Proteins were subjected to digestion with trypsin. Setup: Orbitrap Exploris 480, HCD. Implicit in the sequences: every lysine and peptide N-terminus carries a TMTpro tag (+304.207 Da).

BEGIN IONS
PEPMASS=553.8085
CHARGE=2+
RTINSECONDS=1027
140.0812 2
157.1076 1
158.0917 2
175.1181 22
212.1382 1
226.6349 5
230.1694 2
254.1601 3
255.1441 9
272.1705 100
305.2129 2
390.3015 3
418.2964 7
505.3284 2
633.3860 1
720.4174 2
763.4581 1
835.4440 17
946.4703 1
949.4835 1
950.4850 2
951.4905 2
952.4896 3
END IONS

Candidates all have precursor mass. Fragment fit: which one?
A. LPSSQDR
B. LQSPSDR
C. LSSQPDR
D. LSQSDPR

D
b and y ions matched: 2 for A, 3 for B, 4 for C and 7 for D.

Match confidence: 99%
Annotated peaks: y(1)-H2O 157.11, y(1)-NH3 158.09, y(1) 175.12, y(2)-H2O 254.16, y(2)-NH3 255.14, y(2) 272.17, tag ion 305.21, a(1) 390.30, b(1) 418.30, b(2) 505.33, b(3) 633.39, b(4) 720.42, b(5) 835.44